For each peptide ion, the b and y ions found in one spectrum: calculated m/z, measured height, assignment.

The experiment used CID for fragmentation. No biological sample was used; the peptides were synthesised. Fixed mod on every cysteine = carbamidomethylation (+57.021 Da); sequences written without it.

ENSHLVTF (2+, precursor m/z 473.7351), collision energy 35
166.086 [286] <y1>
244.093 [88] <b2>
267.134 [341] <y2>
308.676 [55] <y5²⁺>
340.672 [33] <b6²⁺>
366.202 [22] <y3>
391.196 [154] <b7²⁺>
409.214 [99] <y7²⁺>
468.184 [22] <b4>
581.268 [22] <b5>
616.345 [11] <y5>
680.336 [286] <b6>
703.377 [1000] <y6>
781.384 [231] <b7>

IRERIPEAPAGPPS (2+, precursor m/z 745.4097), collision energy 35
270.192 [60] <b2>
300.155 [320] <y3>
357.177 [100] <y4>
399.235 [100] <b3>
428.214 [30] <y5>
447.761 [110] <b7²⁺>
483.280 [60] <b8²⁺>
525.267 [460] <y6>
531.806 [50] <b9²⁺>
546.296 [60] <y11²⁺>
555.336 [130] <b4>
567.325 [150] <b10²⁺>
596.304 [720] <y7>
610.817 [60] <y12²⁺>
644.362 [230] <b12²⁺>
668.420 [90] <b5>
688.868 [300] <y13²⁺>
692.888 [1000] <b13²⁺>
725.346 [50] <y8>
765.473 [30] <b6>
822.399 [280] <y9>
894.516 [420] <b7>
935.483 [80] <y10>
965.553 [120] <b8>
1062.605 [40] <b9>
1091.584 [230] <y11>
1133.643 [20] <b10>
1190.664 [80] <b11>
1220.627 [130] <y12>
1287.717 [20] <b12>

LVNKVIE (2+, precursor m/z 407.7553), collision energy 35
148.060 [170] <y1>
213.160 [300] <b2>
261.145 [100] <y2>
327.203 [20] <b3>
334.229 [40] <b6²⁺>
351.213 [360] <y6²⁺>
455.298 [50] <b4>
488.308 [30] <y4>
554.366 [180] <b5>
602.351 [1000] <y5>
667.450 [400] <b6>
701.419 [50] <y6>

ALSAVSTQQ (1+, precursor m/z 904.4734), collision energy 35
275.135 [30] <y2>
343.198 [40] <b4>
376.183 [100] <y3>
442.266 [350] <b5>
463.215 [520] <y4>
529.298 [200] <b6>
562.283 [240] <y5>
630.346 [250] <b7>
633.320 [110] <y6>
720.352 [250] <y7>
758.404 [1000] <b8>

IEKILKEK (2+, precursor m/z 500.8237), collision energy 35
147.113 [102] <y1>
242.660 [254] <b4²⁺>
243.134 [407] <b2>
259.171 [68] <y4²⁺>
276.155 [237] <y2>
299.202 [153] <b5²⁺>
315.713 [34] <y5²⁺>
363.250 [34] <b6²⁺>
371.229 [1000] <b3>
379.760 [610] <y6²⁺>
404.250 [678] <y3>
427.771 [136] <b7²⁺>
444.282 [559] <y7²⁺>
484.313 [796] <b4>
517.334 [508] <y4>
597.397 [254] <b5>
630.419 [966] <y5>
725.492 [237] <b6>
758.513 [949] <y6>
854.535 [390] <b7>
887.556 [102] <y7>

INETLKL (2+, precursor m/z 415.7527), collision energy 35
132.102 [150] <y1>
228.134 [470] <b2>
260.197 [230] <y2>
302.189 [10] <y5²⁺>
350.205 [140] <b6²⁺>
357.177 [220] <b3>
359.211 [40] <y6²⁺>
373.281 [150] <y3>
458.225 [90] <b4>
474.329 [380] <y4>
571.309 [380] <b5>
603.371 [1000] <y5>
699.404 [380] <b6>
717.414 [500] <y6>